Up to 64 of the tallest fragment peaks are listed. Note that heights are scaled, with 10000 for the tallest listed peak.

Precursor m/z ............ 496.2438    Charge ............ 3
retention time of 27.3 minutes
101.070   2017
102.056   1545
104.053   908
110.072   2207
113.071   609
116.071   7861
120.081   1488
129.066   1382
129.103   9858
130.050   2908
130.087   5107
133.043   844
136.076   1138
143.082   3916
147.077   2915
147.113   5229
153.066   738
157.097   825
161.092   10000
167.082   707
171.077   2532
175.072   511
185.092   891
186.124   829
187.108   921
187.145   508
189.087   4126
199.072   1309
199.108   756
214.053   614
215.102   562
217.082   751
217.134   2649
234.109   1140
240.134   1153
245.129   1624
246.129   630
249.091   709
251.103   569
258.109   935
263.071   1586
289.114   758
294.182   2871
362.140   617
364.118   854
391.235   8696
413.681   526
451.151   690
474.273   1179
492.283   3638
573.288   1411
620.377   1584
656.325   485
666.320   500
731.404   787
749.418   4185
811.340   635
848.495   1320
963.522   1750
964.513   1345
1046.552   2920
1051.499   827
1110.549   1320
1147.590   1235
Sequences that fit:
1. TSSTM(ox)DVEKTPFK, probability 0.99
Modifications: oxidation on M5 | Elemental formula: C63H103N15O24S | Calculated monoisotopic mass: 1485.7021 Da | Explained intensity: 68% | Measured neutral mass: 1485.710 Da
Ion assignments:
102.056: immonium E
104.053: immonium M
120.081: immonium F
129.103: y1-H2O
130.087: y1-NH3
147.077: internal SS-CO
147.113: y1
161.092: a2
171.077: b2-H2O
175.072: internal SS
187.108: internal DV-CO
189.087: b2
199.108: internal TP
215.102: internal DV
217.134: internal PF-CO
245.129: internal PF
249.091: internal TM(ox)
258.109: b3-H2O
263.071: internal M(ox)D
294.182: y2
362.140: internal M(ox)DV
364.118: internal TM(ox)D
391.235: y3
451.151: internal STM(ox)D
474.273: y4-H2O
492.283: y4
620.377: y5
731.404: y6-H2O
749.418: y6
848.495: y7
963.522: y8
1046.552: y9-CH4SO
1110.549: y9

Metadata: Recorded for this sample: organism: Treponema sp. T19; material: cell pellet. Proteins were cut into peptides with trypsin. MS used: Q Exactive.